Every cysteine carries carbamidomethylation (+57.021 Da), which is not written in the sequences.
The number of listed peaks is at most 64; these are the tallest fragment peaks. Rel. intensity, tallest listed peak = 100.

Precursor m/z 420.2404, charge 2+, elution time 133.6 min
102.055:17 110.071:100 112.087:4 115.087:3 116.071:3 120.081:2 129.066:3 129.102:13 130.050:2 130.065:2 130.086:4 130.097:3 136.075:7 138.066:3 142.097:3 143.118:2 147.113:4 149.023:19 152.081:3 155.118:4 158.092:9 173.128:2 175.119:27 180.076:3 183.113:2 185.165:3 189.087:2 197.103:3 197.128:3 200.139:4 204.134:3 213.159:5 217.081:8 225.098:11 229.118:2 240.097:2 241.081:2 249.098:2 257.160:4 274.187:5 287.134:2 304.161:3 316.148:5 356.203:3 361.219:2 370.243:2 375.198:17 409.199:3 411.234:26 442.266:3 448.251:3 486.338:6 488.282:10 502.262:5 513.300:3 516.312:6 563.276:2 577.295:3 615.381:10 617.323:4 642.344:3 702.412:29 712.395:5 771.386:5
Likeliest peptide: HSEVLVR, 0.99
Formula: C36H62N12O11; Backbone bonds with an ion: 5 of 6; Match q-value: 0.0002; Protein match: Bm14680 (Bm14680, A0A0J9XRE3); Taxon: Brugia malayi; Neutral mass: 838.466 Da; Order not shown by the fragments: V4-L5
Peak annotations:
102.055 17 immonium E
110.071 100 immonium H
112.087 4 immonium R-NH3
115.087 3 none
116.071 3 none
120.081 2 none
129.066 3 none
129.102 13 none
130.050 2 none
130.065 2 none
130.086 4 none
130.097 3 none
136.075 7 none
138.066 3 none
142.097 3 none
143.118 2 none
147.113 4 none
149.023 19 none
152.081 3 none
155.118 4 none
158.092 9 y1-NH3
173.128 2 none
175.119 27 y1
180.076 3 none
183.113 2 none
185.165 3 int VL-CO
189.087 2 int SE-CO
197.103 3 a2
197.128 3 none
200.139 4 none
204.134 3 none
213.159 5 int VL
217.081 8 int SE
225.098 11 b2
229.118 2 int EV
240.097 2 none
241.081 2 none
249.098 2 none
257.160 4 y2-NH3
274.187 5 y2
287.134 2 none
304.161 3 none
316.148 5 int SEV
356.203 3 none
361.219 2 none
370.243 2 y3-NH3
375.198 17 none
409.199 3 none
411.234 26 precursor-H2O 2+
442.266 3 none
448.251 3 none
486.338 6 y4
488.282 10 none
502.262 5 none
513.300 3 none
516.312 6 none
563.276 2 none
577.295 3 none
615.381 10 y5
617.323 4 none
642.344 3 none
702.412 29 y6
712.395 5 none
771.386 5 none
Apparently also in the isolation window: KIEAAEEIAER/3 at m/z 420.23, with y2 = 304.161, y3 = 375.198, b4 = 442.266, y4 = 488.282, b5 = 513.300, y5 = 617.323, b6 = 642.344, b7 = 771.386

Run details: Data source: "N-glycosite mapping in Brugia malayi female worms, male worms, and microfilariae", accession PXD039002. Taxonomy: Brugia malayi. Sample details: material: whole worms; time: adult male; treatment: PNGase F deglycosylation in 18O water; extract: total tryptic peptides (no enrichment). Digestion protease: trypsin. Instrument: Q Exactive.